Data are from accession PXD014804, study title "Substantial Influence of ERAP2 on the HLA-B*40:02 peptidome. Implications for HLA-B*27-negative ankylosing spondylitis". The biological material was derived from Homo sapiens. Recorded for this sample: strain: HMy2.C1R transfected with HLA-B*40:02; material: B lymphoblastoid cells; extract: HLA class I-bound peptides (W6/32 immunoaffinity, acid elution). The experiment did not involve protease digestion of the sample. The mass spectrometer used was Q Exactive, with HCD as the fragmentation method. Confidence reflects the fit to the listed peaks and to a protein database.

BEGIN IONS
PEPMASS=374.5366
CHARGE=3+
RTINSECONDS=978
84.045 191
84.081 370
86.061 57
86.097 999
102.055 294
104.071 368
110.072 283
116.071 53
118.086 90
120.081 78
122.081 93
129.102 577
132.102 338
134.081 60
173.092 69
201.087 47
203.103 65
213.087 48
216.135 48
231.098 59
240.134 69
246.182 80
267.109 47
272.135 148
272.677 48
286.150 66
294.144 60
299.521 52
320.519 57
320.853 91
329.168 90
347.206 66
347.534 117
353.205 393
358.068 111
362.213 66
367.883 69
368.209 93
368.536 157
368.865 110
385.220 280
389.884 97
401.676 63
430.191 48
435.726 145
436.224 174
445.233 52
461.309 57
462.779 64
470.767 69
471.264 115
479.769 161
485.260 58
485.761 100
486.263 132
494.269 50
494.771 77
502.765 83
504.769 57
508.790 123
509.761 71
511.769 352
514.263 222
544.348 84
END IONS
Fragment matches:
| m/z | ion |
|---|---|
| 118.086 | y1 +V |
| 246.182 | y2 +K |
| 461.309 | y4 +SK |
| 272.135 | b2 +RD |
| 385.220 | b3 +L |
| 514.263 | b4 +E |
| 502.765 | b8++ |
| 544.348 | y5-CH4SO |
| 353.205 | precursor-CH4SO+++ |
| 368.536 | precursor-H2O+++ |
| 368.865 | precursor-NH3+++ |
| 84.045 | Imm-E-H2O |
| 84.081 | Imm-K-NH3 |
| 86.097 | Imm-L/I |
| 102.055 | Imm-E |
Assignment: RDLEM[Oxidation]SKKV
Confidence in the match: high, 99%
Modified residues: oxidation on M5; Theoretical neutral mass: 1120.5910 Da; Intensity explained: 40%; Cleavages seen: 6 of 8; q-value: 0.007; Source protein: Sororin (CDCA5, Q96FF9); Position in protein: 134-142; Protein's organism: Homo sapiens; Observed mass: 1120.588 Da; Order not shown by the fragments: R1-D2, S6-K7